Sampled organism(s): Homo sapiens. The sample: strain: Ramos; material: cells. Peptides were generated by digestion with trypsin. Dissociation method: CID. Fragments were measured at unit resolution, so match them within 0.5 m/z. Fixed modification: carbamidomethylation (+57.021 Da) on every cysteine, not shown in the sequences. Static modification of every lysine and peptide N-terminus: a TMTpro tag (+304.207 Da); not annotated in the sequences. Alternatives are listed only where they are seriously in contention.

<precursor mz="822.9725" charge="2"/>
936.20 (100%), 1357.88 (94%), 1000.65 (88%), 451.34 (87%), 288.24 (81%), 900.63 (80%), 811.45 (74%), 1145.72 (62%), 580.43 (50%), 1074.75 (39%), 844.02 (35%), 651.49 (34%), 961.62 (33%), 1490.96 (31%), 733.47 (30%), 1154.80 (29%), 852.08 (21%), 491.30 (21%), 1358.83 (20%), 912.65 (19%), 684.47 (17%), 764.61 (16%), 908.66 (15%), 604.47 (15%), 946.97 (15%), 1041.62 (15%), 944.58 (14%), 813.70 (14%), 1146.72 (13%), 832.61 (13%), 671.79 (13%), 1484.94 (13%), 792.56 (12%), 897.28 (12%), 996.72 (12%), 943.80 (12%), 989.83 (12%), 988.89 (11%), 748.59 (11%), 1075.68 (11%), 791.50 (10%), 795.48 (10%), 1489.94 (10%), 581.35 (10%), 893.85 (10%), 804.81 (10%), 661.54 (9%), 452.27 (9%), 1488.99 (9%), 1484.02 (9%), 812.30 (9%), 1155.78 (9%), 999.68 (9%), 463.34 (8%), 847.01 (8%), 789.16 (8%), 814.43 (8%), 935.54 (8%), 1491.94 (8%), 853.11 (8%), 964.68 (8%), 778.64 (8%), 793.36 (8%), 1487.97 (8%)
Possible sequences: {"WLEVEIAPDIR": "99%"}
Mods: only the fixed ones
Error: +5.9 ppm
Share of listed intensity explained: 36%
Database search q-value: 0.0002
Protein match: Protein RRP5 homolog (PDCD11, Q14690)
Neutral mass: 1643.930 Da
Annotated peaks: 288.24 [y2] | 463.34 [a1] | 491.30 [b1] | 604.47 [b2] | 684.47 [y6] | 733.47 [b3] | 795.48 [y7-18] | 832.61 [b4] | 912.65 [y8] | 961.62 [b5] | 1041.62 [y9] | 1074.75 [b6] | 1075.68 [b6 M+1] | 1145.72 [b7] | 1146.72 [b7 M+1] | 1154.80 [y10] | 1155.78 [y10 M+1] | 1357.88 [b9] | 1358.83 [b9 M+1]